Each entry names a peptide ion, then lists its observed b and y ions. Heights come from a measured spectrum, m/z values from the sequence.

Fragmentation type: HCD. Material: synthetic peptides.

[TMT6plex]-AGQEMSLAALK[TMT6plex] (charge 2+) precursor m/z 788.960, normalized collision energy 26
[
{301.2073, 50} b1
{358.2288, 20} b2
{376.2757, 100} y1
{486.2874, 33} b3
{489.3598, 60} y2
{560.3969, 57} y3
{615.3300, 58} b4
{631.4340, 57} y4
{746.3704, 42} b5
{831.5501, 39} y6
{833.4025, 38} b6
{946.4865, 41} b7
{962.5906, 36} y7
{1017.5236, 55} b8
{1088.5608, 57} b9
{1091.6332, 24} y8
{1201.6448, 67} b10
{1276.7133, 43} y10
]

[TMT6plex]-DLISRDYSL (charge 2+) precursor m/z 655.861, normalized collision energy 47
[
{132.1019, 17} y1
{219.1339, 18} y2
{345.1971, 98} b1
{407.7528, 8} b5^2+
{458.2812, 100} b2
{465.2663, 17} b6^2+
{571.3653, 49} b3
{653.3253, 3} y5
{658.3973, 16} b4
{740.3574, 8} y6
{853.4414, 19} y7
{966.5255, 13} y8
]

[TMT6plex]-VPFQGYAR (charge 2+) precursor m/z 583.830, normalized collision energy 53
[
{175.1190, 69} y1
{246.1561, 12} y2
{329.2386, 100} b1
{409.2194, 3} y3
{426.2914, 8} b2
{466.2408, 7} y4
{573.3598, 12} b3
{594.2994, 4} y5
{701.4184, 3} b4
{741.3679, 3} y6
{758.4398, 2} b5
{838.4206, 5} y7
]

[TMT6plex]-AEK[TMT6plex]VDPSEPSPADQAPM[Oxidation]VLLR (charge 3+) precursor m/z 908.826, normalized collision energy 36
[
{175.1190, 3} y1
{301.2073, 1} b1
{394.2575, 2} b3^2+
{401.2871, 1} y3
{430.2499, 2} b2
{443.7917, 2} b4^2+
{501.3052, 100} b5^2+
{593.3476, 3} b7^2+
{613.8317, 2} y11^2+
{657.8689, 12} b8^2+
{706.3953, 2} b9^2+
{744.4437, 3} y6
{749.9113, 4} b10^2+
{787.5078, 1} b3
{815.4808, 1} y7
{886.5762, 1} b4
{891.4697, 3} b13^2+
{943.5394, 2} y8
{955.4990, 1} b14^2+
{991.0176, 1} b15^2+
{1001.6031, 9} b5
{1058.5663, 1} y9
{1129.6034, 1} y10
{1226.6561, 2} y11
{1314.7306, 3} b8
{1410.7410, 2} y13
{1723.8684, 2} y16
]

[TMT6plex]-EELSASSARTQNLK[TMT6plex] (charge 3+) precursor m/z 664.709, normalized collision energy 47
[
{359.2128, 62} b1
{376.2757, 87} y1
{488.2554, 100} b2
{489.3598, 36} y2
{601.3395, 56} b3
{603.4027, 27} y3
{688.3715, 60} b4
{696.3939, 9} y11^2+
{731.4613, 15} y4
{759.4086, 30} b5
{832.5090, 14} y5
{846.4406, 20} b6
{933.4727, 10} b7
{1004.5098, 9} b8
]

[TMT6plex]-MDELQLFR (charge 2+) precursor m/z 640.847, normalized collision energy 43
[
{175.1190, 80} y1
{322.1874, 14} y2
{361.2107, 17} b1
{435.2714, 9} y3
{476.2376, 55} b2
{563.3300, 7} y4
{605.2802, 100} b3
{676.4141, 22} y5
{718.3643, 53} b4
{805.4567, 39} y6
{846.4229, 56} b5
{920.4836, 12} y7
{959.5070, 8} b6
]

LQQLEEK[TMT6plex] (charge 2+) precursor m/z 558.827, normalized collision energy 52
[
{242.1499, 60} b2
{376.2757, 100} y1
{505.3183, 49} y2
{634.3609, 31} y3
{747.4450, 15} y4
]

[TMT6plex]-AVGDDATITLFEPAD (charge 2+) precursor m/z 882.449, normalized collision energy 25
[
{205.0819, 8} y2
{302.1347, 100} y3
{400.2757, 1} b2
{431.1772, 8} y4
{572.3242, 2} b4
{578.2457, 2} y5
{687.3511, 3} b5
{758.3882, 3} b6
{792.3774, 2} y7
{859.4359, 6} b7
{972.5200, 13} b8
{1073.5676, 10} b9
{1186.6517, 12} b10
{1333.7201, 14} b11
{1462.7627, 46} b12
]

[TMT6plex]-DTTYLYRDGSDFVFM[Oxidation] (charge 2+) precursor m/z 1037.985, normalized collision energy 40
[
{166.0532, 23} y1
{313.1216, 14} y2
{345.1971, 48} b1
{446.2448, 12} b2
{547.2925, 30} b3
{571.8058, 11} b7^2+
{629.3193, 35} b8^2+
{701.3460, 5} b10^2+
{710.3558, 56} b4
{758.8595, 100} b11^2+
{823.4399, 47} b5
{832.3937, 10} b12^2+
{881.9279, 3} b13^2+
{986.5032, 15} b6
{1516.7117, 3} b11
]

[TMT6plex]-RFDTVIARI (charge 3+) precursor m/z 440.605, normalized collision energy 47
[
{132.1019, 4} y1
{193.6393, 33} b1^2+
{288.2030, 5} y2
{324.6870, 100} b3^2+
{359.2401, 63} y3
{375.2108, 26} b4^2+
{386.2713, 8} b1
{424.7450, 12} b5^2+
{472.3242, 19} y4
{481.2870, 7} b6^2+
{533.3397, 5} b2
{571.3926, 4} y5
{648.3667, 9} b3
{672.4403, 5} y6
{749.4144, 8} b4
{848.4828, 4} b5
]

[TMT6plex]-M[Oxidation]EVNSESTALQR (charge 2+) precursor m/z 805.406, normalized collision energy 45
[
{175.1190, 100} y1
{303.1775, 13} y2
{377.2056, 5} b1
{416.2616, 11} y3
{487.2987, 24} y4
{506.2482, 8} b2
{588.3464, 16} y5
{605.3166, 6} b3
{675.3784, 32} y6
{719.3596, 7} b4
{804.4210, 10} y7
{806.3916, 4} b5
{891.4531, 9} y8
{935.4341, 2} b6
{1005.4960, 10} y9
{1104.5643, 12} y10
{1233.6069, 9} y11
]

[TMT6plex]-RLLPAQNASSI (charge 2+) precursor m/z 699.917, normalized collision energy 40
[
{132.1019, 12} y1
{219.1339, 24} y2
{306.1660, 3} y3
{386.2713, 16} b1
{390.7683, 12} b5^2+
{454.7976, 60} b6^2+
{499.3554, 9} b2
{511.8191, 100} b7^2+
{547.3376, 28} b8^2+
{590.8536, 10} b9^2+
{612.4395, 17} b3
{634.3696, 2} b10^2+
{709.4922, 2} b4
{780.5293, 10} b5
{787.3945, 1} y8
{908.5879, 11} b6
{1022.6309, 6} b7
{1093.6680, 2} b8
{1180.7000, 1} b9
]

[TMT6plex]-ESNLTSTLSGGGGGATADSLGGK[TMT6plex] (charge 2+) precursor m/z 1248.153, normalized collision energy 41
[
{359.2128, 51} b1
{376.2757, 29} y1
{433.2972, 31} y2
{446.2448, 36} b2
{490.3187, 74} y3
{560.2878, 100} b3
{603.4027, 21} y4
{673.3718, 52} b4
{690.4348, 80} y5
{774.4195, 37} b5
{805.4617, 18} y6
{861.4515, 24} b6
{876.4988, 15} y7
{962.4992, 22} b7
{977.5465, 11} y8
{1048.5836, 6} y9
{1075.5833, 9} b8
{1105.6051, 4} y10
{1162.6266, 11} y11
{1219.6367, 5} b10
{1276.6694, 6} y13
{1333.6909, 5} y14
{1420.7229, 5} y15
]